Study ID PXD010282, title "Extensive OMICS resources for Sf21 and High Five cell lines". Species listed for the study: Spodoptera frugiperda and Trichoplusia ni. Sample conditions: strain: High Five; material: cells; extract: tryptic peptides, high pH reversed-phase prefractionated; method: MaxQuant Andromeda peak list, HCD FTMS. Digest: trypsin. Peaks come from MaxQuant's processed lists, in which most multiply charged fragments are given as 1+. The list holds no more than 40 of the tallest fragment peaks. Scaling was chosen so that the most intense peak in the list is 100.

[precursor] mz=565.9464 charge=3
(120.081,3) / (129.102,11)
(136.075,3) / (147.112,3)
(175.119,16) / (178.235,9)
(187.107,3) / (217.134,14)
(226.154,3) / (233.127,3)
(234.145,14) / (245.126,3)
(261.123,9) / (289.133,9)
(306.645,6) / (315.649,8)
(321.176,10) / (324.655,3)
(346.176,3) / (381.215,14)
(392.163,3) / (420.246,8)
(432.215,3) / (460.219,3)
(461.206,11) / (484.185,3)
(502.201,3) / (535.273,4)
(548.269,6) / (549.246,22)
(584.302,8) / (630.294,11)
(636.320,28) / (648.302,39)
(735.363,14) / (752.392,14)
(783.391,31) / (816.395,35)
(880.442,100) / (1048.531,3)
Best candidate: KPSM[Oxidation]STPAPFTDVSSK - confident, 99%
Modifications: oxidation on M4
Chemical formula: C73H118N18O26S
Theoretical neutral mass: 1694.8185 Da
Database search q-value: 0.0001
Order taken from the database: K1-P2, S3-M4, S5-T6, P7-A8
Fragment ions: 120.081: imm(F); 129.102: y1-H2O; 147.112: y1; 187.107: int VS; 217.134: int PF-CO; 226.154: b2; 234.145: y2; 245.126: int PF; 315.649: b6-H2O 2+; 321.176: y3; 324.655: b6 2+; 346.176: int PFT; 420.246: y4; 432.215: y8-NH3 2+; 460.219: b4; 461.206: int PFTD; 535.273: y5; 584.302: b6-CH4SO; 630.294: b6-H2O; 636.320: y6; 648.302: b6; 752.392: b8-CH4SO; 783.391: y7; 816.395: b8; 880.442: y8; 1048.531: y10